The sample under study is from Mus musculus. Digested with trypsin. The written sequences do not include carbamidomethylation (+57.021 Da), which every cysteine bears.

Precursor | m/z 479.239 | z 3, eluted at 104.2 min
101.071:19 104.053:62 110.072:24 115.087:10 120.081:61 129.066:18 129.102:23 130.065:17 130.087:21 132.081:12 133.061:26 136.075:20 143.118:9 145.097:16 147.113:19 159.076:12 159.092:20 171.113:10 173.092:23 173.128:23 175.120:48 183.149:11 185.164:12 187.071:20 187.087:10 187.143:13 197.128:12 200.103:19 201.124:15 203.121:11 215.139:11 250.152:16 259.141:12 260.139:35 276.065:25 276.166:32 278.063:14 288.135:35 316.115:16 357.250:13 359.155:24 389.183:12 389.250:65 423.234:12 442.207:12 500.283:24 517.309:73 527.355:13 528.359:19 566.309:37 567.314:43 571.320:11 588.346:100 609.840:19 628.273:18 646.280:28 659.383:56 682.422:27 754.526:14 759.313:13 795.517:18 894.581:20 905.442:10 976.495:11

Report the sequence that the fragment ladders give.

Since the precursor at m/z 479.239 has charge 3+, its neutral mass is 1434.695 Da.

Here is the y series, read from the C-terminus and starting from water plus a proton (19.018):
y1 175.120: +156.102 = R
y2 276.166: +101.046 = T
y3 389.250: +113.084 = L/I
y4 517.309: +128.059 = Q
y5 588.346: +71.037 = A
y6 659.383: +71.037 = A
y8 905.442: +246.059 = a gap (could be D + M, in either order)
y9 976.495: +71.053 = A
Gap from the last y ion to MH+: 459.21 = a gap, left open

With a proton (1.007) as the starting point, the b ladder from the N-terminus reads:
b2 288.135: +287.128 = a gap (could be M + R, or T + W, in either order)
b3 389.183: +101.048 = T
b? 646.280: +257.097 = a gap (could be A + W, or C(+57.02) + P, or E + Q, in either order)

The complement of y 976.495 lies 71.03 from b 389.183: A
The complement of y 905.442 lies 115.01 from b 646.280: D
The complement of y 659.383 lies 131.05 from b 646.280: M

Result: <gap 287.128>TAADMAAQLTR, incomplete where a mass is shown. Any L could be I.

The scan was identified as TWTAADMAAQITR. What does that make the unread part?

TW weighs 287.127, for the gap of 287.128.
Peptide mass: 1434.693 Da (calculated).

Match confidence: near certain, 99%
Assignments: 175.120 y1, 276.166 y2, 389.250 y3, 517.309 y4, 588.346 y5, 659.383 y6, 905.442 y8, 976.495 y9, 288.135 b2, 389.183 b3, 646.280 b6, 259.141 y2-NH3, 500.283 y4-NH3, 250.152 y4-H2O^2, 571.320 y5-NH3, 442.207 b4-H2O, 628.273 b6-H2O, 759.313 b7-H2O, 260.139 a2, 145.097 internal TA-CO, 159.076 internal AD-CO, 173.092 internal TA, 187.071 internal AD, 187.143 internal IT-CO, 197.128 internal IT-H2O, 200.103 internal AQ, 215.139 internal IT, 359.155 internal TAAD, 101.071 immonium Q, 104.053 immonium M, 159.092 immonium W